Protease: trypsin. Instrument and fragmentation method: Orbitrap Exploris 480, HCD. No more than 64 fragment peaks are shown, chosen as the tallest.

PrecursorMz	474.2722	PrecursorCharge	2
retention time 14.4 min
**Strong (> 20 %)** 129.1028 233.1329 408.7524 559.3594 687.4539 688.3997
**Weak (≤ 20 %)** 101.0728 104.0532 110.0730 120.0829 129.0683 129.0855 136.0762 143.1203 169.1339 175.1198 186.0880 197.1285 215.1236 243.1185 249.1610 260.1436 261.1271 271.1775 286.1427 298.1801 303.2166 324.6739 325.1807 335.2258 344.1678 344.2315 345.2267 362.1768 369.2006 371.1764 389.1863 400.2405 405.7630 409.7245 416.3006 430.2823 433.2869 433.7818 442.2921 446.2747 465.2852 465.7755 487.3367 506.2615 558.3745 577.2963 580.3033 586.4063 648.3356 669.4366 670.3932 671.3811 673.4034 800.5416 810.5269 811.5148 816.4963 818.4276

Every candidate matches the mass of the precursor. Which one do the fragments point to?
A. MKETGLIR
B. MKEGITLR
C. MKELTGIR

Result: C, MKELTGIR. b and y ions matched in the spectrum: 7 for A, 7 for B and 9 for C.

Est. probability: 0.99
Matched peaks:
mz,ion
104.0532,imm(M)
175.1198,y1
243.1185,b2-NH3
260.1436,b2
271.1775,y2-NH3
345.2267,y3
371.1764,b3-H2O
389.1863,b3
400.2405,y7-NH3^2
408.7524,y7^2
446.2747,y4
559.3594,y5
670.3932,y6-H2O
671.3811,y6-NH3
688.3997,y6
816.4963,y7
Likely co-fragmented peptide: M(ox)LTVAIKR (2+, m/z 474.29): b2 261.1271, y2 303.2166, b3 362.1768, y3 416.3006, y4 487.3367, y5 586.4063, y6 687.4539, y7 800.5416